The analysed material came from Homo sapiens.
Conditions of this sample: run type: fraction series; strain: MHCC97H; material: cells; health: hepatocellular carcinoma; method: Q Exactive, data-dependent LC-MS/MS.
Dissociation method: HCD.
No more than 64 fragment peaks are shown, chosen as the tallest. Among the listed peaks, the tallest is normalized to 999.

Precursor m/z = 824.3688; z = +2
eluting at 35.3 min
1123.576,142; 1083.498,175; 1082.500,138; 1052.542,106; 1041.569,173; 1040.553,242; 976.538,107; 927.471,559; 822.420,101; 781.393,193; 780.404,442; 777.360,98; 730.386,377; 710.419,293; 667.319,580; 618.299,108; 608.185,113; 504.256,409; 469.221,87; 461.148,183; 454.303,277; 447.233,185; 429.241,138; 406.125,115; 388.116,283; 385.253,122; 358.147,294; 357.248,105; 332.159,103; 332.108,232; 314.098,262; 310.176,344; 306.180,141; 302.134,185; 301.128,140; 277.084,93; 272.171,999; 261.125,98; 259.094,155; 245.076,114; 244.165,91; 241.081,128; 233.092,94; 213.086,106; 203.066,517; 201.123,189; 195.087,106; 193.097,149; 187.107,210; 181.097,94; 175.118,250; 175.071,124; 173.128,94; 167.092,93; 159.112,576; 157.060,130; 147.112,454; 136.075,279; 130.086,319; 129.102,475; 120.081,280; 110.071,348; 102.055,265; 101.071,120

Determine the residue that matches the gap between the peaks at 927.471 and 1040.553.
The gap comes to 113.082. The residue that fits is leucine or isoleucine (L/I), residue mass 113.084.

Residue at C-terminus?
It is lysine (K).

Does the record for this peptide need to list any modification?
Yes, it is modified: oxidation on M5.

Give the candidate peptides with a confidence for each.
{"SDEEM[Oxidation]LFIYGHYK": 0.99}

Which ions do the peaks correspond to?
imm(E) (102.06), imm(H) (110.07), imm(F) (120.08), y1-H2O (129.10), y1-NH3 (130.09), imm(Y) (136.08), y1 (147.11), int GH-CO (167.09), a2 (175.07), int GH (195.09), b2 (203.07), int EE-H2O (241.08), int DE (245.08), int EE (259.09), int M[Oxidation]L (261.13), int EM[Oxidation] (277.08), int HY (301.13), y2 (310.18), b3-H2O (314.10), b3 (332.11), int YGH (358.15), int EEM[Oxidation]-H2O (388.12), int EEM[Oxidation] (406.13), y3 (447.23), b4 (461.15), y4 (504.26), b5 (608.19), y5 (667.32), y6 (780.40), y7 (927.47), y8 (1040.55)